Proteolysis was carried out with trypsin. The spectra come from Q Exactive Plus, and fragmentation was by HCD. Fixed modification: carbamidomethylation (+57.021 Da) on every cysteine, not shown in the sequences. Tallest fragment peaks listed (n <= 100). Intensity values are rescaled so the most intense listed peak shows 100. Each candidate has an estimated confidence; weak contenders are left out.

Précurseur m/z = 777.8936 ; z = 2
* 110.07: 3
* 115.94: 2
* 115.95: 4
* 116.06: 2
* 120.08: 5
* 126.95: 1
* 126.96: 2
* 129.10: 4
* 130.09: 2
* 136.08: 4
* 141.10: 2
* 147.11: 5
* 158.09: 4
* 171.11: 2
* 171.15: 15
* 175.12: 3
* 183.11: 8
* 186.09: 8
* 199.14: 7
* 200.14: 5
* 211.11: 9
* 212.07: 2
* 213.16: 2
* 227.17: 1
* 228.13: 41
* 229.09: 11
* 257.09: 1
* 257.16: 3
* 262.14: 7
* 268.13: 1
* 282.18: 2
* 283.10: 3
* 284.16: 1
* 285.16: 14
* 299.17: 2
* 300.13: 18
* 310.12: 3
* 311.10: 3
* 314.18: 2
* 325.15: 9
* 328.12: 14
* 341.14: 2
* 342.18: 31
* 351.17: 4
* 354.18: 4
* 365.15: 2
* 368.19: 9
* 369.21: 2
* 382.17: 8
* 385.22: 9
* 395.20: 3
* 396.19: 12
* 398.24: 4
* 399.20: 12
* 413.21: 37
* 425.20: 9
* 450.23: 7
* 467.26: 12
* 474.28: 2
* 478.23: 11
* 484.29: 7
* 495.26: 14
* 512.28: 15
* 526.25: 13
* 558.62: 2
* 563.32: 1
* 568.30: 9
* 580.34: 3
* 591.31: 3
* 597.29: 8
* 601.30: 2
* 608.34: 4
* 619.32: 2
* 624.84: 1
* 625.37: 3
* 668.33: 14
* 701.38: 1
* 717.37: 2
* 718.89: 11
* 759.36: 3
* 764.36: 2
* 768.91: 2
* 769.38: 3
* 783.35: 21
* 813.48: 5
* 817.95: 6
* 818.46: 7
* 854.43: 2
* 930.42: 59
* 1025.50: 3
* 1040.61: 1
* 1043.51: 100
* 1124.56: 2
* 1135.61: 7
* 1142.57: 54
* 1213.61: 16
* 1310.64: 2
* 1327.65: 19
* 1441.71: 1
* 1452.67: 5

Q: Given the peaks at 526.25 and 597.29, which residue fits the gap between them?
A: It works out to 71.04, which fits alanine (A) (residue mass 71.04).

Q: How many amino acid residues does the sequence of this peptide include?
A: Peptide length = 14 residues.

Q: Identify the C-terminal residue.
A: Lysine [K].

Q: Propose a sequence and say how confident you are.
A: LNNAVLFDAATYDK 0.99

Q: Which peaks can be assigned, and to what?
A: 147.11 is y1, 262.14 is y2, 425.20 is y3, 526.25 is y4, 597.29 is y5, 668.33 is y6, 783.35 is y7, 930.42 is y8, 1043.51 is y9, 1142.57 is y10, 1213.61 is y11, 1327.65 is y12, 228.13 is b2, 342.18 is b3, 413.21 is b4, 512.28 is b5, 625.37 is b6, 129.10 is y1-H2O, 130.09 is y1-NH3, 1025.50 is y9-H2O, 1124.56 is y10-H2O, 211.11 is b2-NH3, 325.15 is b3-NH3, 395.20 is b4-H2O, 396.19 is b4-NH3, 495.26 is b5-NH3, 608.34 is b6-NH3, 200.14 is a2, 314.18 is a3, 385.22 is a4, 484.29 is a5, 769.38 is p-NH3++, 158.09 is internal NA-CO, 171.11 is internal AV, 186.09 is internal NA, 213.16 is internal VL, 229.09 is internal NN, 285.16 is internal NAV, 300.13 is internal NNA, 398.24 is internal NAVL, 399.20 is internal NNAV, 120.08 is immonium F, 136.08 is immonium Y

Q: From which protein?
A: 40S ribosomal protein S25 (WBGene00099599, A0A2A6BYD5, Pristionchus pacificus), residues 64 to 77 (other genes whose proteins hold it: 1).

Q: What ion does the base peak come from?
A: The peak at m/z 1043.51 is the ion y9, which here means the last 9 residues (LFDAATYDK), charge 1+.